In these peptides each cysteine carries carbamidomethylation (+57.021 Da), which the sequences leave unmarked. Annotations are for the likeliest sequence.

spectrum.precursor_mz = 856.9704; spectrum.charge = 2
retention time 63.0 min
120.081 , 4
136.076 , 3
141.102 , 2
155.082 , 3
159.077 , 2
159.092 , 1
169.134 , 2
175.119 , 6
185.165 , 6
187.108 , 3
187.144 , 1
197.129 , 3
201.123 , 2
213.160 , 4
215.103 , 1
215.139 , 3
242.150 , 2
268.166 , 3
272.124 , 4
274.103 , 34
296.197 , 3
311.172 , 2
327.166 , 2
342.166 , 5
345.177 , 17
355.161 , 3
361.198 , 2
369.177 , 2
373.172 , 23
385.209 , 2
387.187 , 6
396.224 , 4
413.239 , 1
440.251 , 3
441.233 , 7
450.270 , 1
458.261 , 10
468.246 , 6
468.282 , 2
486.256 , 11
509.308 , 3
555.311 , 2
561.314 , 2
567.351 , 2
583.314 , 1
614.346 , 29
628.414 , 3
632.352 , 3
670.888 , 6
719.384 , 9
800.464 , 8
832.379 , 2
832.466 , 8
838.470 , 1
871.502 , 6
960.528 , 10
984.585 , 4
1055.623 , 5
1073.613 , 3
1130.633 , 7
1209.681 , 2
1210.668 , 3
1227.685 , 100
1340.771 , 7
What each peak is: 175.119 is y1+ +R, 361.198 is y2+ +W, 561.314 is y4+ +SL, 632.352 is y5+ +A, 719.384 is y6+ +S, 832.466 is y7+ +L, 960.528 is y8+ +Q, 1073.613 is y9+ +L, 1130.633 is y10+ +G, 1227.685 is y11+ +P, 614.346 is y11++, 1340.771 is y12+ +L, 670.888 is y12++, 159.077 is b2+ +TG, 274.103 is b3+ +D, 373.172 is b4+ +V, 486.256 is b5+ +L, 583.314 is b6+ +P, 1209.681 is y11-H2O+, 1210.668 is y11-NH3+, 355.161 is b4-H2O+, 468.246 is b5-H2O+, 345.177 is a4+, 458.261 is a5+, 555.311 is a6+, 155.082 is internal-PG, 185.165 is internal-VL-CO, 187.108 is internal-DV-CO, 201.123 is internal-LS, 213.160 is internal-VL, 215.103 is internal-DV, 242.150 is internal-LQ, 268.166 is internal-LPG, 272.124 is internal-GDV, 385.209 is internal-GDVL, 396.224 is internal-PGLQ, 509.308 is internal-PGLQL, 159.092 is Imm-W
Assignment: TGDVLPGLQLSASLWR, probability 0.99
Modified residues: none
Calculated mass: 1711.9257 Da
Matched intensity: 81%
Bonds covered: 13 of 15
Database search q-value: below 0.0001
Observed mass: 1711.926 Da

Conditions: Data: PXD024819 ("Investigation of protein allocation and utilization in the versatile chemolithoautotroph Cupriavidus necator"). In terms of species, the sample is from Cupriavidus necator H16. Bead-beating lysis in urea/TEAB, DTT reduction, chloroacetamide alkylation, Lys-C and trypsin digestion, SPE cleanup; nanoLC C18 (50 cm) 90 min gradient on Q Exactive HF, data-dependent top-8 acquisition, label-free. Recorded for this sample: strain: H16 (DSM 428); genome: GCA_000009285.2; material: whole cells; setting: chemostat steady state; medium: minimal medium, ammonium limitation (fructose carbon source); dilution rate: 0.25 per hour. The digest was prepared with trypsin. These are HCD spectra acquired on Q Exactive HF.